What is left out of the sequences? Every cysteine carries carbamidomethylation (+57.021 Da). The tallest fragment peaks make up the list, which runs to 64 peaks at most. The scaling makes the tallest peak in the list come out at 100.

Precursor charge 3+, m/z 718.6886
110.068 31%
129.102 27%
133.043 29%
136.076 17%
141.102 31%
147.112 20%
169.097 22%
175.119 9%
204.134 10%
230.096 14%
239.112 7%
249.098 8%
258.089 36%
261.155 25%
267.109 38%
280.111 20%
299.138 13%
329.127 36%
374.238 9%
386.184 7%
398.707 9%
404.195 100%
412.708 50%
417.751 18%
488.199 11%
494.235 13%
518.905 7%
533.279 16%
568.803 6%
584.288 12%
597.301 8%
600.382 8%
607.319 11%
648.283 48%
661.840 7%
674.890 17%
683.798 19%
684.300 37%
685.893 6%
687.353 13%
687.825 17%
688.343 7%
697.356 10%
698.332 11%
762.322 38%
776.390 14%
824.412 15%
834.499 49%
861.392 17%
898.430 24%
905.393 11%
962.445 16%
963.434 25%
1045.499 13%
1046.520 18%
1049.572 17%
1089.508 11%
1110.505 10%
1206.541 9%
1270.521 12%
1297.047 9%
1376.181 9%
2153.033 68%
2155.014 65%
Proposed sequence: [Acetyl]-M[Oxidation]REIVHIQAGQCGNQIGGK 99%
Molecular formula: C88H148N30O29S2
Precursor neutral mass: 2153.044 Da
Stretches of unproven order: M1-V5, I7-Q8, Q11-Q15
Matched peaks: {"147.112": "y1", "204.134": "y2", "261.155": "y3", "374.238": "y4", "1089.508": "y11", "687.353": "b5", "824.412": "b6", "412.708": "b6++", "533.279": "b8++", "568.803": "b9++", "597.301": "b10++", "129.102": "y1-H2O", "329.127": "b2-NH3", "404.195": "b6-NH3++", "697.356": "p-CH4SO+++", "133.043": "immonium C(cam)"}
Apparently also in the isolation window: APCFTVNPM[Oxidation]PCK, charge 2, m/z 719.31; its peaks: b2 169.097, y5 648.283, y6 762.322, y7 861.392, y8 962.445

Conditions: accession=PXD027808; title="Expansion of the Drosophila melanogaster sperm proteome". Material from Drosophila melanogaster was analysed. Recorded for this sample: strain: w1118; material: sperm from seminal vesicles; time: 7 days old; medium: cornmeal medium. Proteins were cut into peptides with trypsin. Instrument | Q Exactive.